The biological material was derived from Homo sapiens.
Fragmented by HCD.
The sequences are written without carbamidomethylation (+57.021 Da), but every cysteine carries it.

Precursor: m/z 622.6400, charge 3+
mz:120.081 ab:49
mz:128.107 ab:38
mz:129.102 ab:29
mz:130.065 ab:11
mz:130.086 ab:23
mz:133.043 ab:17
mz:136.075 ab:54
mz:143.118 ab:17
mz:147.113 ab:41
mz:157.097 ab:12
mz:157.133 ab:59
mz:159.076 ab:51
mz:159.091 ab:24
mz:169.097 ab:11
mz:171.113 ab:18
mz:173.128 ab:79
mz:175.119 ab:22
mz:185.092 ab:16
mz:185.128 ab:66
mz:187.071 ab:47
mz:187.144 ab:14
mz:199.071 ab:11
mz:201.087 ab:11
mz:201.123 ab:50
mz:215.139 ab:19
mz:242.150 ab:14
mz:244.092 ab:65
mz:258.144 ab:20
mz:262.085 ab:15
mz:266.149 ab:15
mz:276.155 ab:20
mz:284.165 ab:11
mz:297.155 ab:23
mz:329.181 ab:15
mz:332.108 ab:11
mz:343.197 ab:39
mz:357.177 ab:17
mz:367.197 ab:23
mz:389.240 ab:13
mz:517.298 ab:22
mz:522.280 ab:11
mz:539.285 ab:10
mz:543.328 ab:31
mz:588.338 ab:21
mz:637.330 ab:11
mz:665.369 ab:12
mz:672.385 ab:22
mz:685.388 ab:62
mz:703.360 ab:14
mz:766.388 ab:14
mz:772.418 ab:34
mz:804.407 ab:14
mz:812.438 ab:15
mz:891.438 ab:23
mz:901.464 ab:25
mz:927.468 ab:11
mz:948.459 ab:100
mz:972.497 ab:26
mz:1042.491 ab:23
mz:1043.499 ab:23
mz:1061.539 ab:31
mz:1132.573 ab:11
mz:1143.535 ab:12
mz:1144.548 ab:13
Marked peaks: y1 +K (147.113) | y2 +E (276.155) | y3 +I (389.240) | y5 +GA (517.298) | y6 +A (588.338) | y7 +P (685.388) | y7++ (343.197) | y8 +S (772.418) | y9 +E (901.464) | y10 +A (972.497) | b2 +DA (187.071) | b3 +G (244.092) | b4 +L (357.177) | y1-H2O (129.102) | y1-NH3 (130.086) | y2-H2O (258.144) | a2 (159.076) | a4 (329.181) | int AGL (242.150) | int PAGA (297.155) | int PAGAIE (539.285) | imm C(cam) (133.043) | imm Y (136.075)
Proposed sequence: DAGLYTCLAESPAGAIEK (99%)
PTMs: only the fixed ones | Backbone bonds with an ion: 12 of 17 | Protein match: Hemicentin-2 (HMCN2, Q8NDA2) | Protein positions: 3567-3584 | Protein's organism: Homo sapiens | Measured neutral mass: 1864.898 Da | Stretches of unproven order: D1-A2, Y5-L8, G14-A15
Looks chimeric with: LAIGSTCPWLK, 2+, precursor 623.34. Ions: b2 (185.128) | y4 (543.328) | y5 (703.360) | y6 (804.407) | y7 (891.438) | y8 (948.459) | y9 (1061.539) | y10 (1132.573)